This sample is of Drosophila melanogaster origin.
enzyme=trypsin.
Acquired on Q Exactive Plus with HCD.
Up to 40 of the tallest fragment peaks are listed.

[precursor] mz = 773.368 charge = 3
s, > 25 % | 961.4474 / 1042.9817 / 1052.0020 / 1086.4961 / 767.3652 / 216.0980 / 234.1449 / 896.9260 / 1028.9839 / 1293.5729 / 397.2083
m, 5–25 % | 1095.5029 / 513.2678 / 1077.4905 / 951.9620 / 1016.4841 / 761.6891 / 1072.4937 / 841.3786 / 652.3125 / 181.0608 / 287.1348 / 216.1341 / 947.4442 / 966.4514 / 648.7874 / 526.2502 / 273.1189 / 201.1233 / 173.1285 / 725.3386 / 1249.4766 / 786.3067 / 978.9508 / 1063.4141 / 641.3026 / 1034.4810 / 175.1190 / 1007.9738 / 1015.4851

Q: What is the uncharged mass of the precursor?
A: In daltons, 2317.082, from (m/z − 1.00728) × 3.

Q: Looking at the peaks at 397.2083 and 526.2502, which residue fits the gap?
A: They sit 129.0419 apart, and that matches glutamate (E) (residue mass 129.0426).

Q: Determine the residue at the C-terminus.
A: K, that is, lysine.

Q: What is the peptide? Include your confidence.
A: SQAESINREYDRLTEEYSK [very strong, 99%]

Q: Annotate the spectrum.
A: 234.1449 [y2], 397.2083 [y3], 526.2502 [y4], 513.2678 [y8 2+], 652.3125 [y10 2+], 951.9620 [y15 2+], 1016.4841 [y16 2+], 1052.0020 [y17 2+], 216.0980 [b2], 287.1348 [b3], 1015.4851 [b9], 1293.5729 [b11], 725.3386 [b12 2+], 896.9260 [b15 2+], 961.4474 [b16 2+], 1042.9817 [b17 2+], 1086.4961 [b18 2+], 216.1341 [y2-H2O], 1007.9738 [y16-NH3 2+], 1077.4905 [b18-H2O 2+], 767.3652 [precursor-H2O 3+], 173.1285 [int SI-CO], 201.1233 [int SI]

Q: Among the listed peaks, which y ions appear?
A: y2, y3, y4, y8, y10, y15, y16 and y17.